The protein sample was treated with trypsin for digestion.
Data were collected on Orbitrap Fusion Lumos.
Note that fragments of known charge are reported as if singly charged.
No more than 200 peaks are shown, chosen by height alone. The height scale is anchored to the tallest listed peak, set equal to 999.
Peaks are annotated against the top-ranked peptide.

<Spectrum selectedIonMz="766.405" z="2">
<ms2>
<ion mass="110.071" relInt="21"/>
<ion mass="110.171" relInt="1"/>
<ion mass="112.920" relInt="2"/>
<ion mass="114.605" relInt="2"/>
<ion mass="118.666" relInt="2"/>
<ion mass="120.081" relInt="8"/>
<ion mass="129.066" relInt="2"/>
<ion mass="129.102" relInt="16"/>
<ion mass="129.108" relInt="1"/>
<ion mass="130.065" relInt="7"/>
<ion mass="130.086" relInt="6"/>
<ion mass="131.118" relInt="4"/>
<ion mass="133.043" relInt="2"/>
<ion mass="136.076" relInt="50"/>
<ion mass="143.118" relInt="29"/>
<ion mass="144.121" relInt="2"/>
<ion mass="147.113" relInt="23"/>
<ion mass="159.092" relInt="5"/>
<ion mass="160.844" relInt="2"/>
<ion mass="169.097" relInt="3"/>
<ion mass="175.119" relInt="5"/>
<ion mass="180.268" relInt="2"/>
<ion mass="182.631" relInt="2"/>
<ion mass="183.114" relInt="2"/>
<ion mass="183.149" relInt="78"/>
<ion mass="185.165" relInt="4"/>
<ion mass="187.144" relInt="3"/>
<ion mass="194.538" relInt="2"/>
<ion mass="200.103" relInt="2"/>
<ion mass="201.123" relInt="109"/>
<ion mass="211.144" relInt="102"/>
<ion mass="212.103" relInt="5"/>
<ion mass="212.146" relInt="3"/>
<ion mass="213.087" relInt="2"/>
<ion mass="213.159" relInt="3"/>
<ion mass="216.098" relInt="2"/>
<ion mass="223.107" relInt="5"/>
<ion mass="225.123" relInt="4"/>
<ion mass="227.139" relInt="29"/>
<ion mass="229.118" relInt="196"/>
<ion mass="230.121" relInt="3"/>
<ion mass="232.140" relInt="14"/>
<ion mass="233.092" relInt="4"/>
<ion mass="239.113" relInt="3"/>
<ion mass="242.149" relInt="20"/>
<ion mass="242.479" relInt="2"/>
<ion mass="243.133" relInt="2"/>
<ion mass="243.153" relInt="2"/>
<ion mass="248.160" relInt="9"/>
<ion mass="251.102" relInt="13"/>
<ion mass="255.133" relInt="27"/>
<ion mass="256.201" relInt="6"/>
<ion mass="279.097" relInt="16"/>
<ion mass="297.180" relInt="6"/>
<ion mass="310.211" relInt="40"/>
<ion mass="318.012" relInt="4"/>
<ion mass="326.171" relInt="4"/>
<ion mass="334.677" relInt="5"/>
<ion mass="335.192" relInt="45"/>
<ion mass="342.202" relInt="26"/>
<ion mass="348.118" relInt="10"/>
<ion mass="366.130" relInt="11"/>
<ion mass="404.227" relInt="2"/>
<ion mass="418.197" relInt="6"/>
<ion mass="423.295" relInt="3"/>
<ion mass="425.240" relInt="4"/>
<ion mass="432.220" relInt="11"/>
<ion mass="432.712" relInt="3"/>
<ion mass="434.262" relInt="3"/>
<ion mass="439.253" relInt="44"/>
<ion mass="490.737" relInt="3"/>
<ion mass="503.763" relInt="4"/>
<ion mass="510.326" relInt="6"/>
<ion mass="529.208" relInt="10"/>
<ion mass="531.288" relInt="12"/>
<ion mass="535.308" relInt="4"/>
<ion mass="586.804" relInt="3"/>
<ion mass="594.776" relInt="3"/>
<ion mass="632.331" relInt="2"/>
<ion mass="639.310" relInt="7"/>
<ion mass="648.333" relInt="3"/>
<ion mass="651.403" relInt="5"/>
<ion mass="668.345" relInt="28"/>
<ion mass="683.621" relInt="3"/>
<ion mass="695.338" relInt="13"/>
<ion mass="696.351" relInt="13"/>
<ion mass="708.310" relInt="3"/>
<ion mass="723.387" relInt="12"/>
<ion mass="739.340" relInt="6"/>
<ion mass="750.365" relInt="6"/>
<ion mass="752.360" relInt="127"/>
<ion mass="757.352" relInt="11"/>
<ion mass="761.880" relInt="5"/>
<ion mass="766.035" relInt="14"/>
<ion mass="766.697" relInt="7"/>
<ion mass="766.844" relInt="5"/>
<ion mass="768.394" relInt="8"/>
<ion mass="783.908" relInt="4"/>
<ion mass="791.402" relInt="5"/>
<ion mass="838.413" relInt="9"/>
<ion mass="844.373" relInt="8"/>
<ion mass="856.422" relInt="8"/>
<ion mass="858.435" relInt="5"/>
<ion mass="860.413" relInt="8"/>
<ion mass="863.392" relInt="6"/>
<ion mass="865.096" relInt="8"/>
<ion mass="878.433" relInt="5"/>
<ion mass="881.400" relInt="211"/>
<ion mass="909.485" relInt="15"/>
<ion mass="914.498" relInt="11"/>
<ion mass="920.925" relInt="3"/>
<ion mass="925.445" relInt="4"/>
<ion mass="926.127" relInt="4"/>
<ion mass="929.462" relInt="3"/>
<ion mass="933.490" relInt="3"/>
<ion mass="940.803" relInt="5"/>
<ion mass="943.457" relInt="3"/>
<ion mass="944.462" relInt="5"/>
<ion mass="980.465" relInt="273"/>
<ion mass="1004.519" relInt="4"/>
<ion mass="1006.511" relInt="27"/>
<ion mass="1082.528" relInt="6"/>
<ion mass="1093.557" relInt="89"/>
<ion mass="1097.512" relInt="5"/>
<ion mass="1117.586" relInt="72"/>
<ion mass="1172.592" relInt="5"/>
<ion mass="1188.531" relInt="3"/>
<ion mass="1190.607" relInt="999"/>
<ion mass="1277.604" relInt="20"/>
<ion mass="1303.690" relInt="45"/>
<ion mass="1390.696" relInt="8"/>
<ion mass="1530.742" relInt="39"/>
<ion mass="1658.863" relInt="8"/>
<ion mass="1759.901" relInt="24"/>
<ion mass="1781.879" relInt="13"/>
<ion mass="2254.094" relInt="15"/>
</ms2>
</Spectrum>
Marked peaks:
y1 +K 147.113
y2 +T 248.160
y3 +S 335.192
y4 +V 434.262
y5 +T 535.308
y6 +C[+57.0215] 695.338
y7 +G 752.360
y8 +E 881.400
y9 +V 980.465
y9^2+ 490.737
y10 +L 1093.557
y11 +P 1190.607
y12 +L 1303.690
b2 +DL 229.118
b3 +L 342.202
b4 +P 439.253
b6 +LV 651.403
y1-H2O 129.102
y1-NH3 130.086
y8-H2O 863.392
y11-H2O 1172.592
y11-H2O^2+ 586.804
a2 201.123
LP-CO internal 183.149
LV-CO internal 185.165
LP internal 211.144
LV internal 213.159
PLV internal 310.211
LPLV internal 423.295
imm(C(cam)) 133.043
LP internal isotope 212.146
b2 isotope 230.121
What it could be:
1. DLLPLVEGC[+57.0215]TVSTK (confidence 99%)